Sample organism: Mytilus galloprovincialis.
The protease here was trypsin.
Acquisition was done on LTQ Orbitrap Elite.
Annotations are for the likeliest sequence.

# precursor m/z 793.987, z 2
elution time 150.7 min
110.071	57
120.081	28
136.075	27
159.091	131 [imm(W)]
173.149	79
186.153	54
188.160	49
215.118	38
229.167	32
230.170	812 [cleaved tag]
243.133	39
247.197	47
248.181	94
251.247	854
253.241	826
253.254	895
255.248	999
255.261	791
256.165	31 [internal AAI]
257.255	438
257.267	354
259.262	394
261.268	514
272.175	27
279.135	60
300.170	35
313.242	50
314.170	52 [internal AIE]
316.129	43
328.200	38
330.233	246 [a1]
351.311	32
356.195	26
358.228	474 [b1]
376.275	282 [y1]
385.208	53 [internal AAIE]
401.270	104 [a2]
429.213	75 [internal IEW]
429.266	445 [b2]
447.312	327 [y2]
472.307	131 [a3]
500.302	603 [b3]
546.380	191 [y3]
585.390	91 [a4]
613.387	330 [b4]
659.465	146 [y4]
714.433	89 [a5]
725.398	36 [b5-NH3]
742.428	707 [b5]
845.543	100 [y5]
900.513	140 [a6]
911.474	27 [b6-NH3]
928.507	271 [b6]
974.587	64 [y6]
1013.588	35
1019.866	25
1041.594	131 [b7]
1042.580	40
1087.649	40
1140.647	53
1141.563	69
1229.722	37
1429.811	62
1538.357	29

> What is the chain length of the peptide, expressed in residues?
Length: 10 residues.

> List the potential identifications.
[TMT6plex]-QAAIEWLVAK[TMT6plex]
Certainty: confident, 99%

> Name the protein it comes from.
Uncharacterized protein (MGAL_10B007566, A0A8B6EG08), residues 52 to 61.

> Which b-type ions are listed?
b1, b2, b3, b4, b5, b6 and b7.

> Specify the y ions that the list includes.
y1, y2, y3, y4, y5 and y6.

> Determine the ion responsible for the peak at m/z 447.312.
The annotation at m/z 447.312 is y2, which stands for the last 2 residues (AK), charge 1+.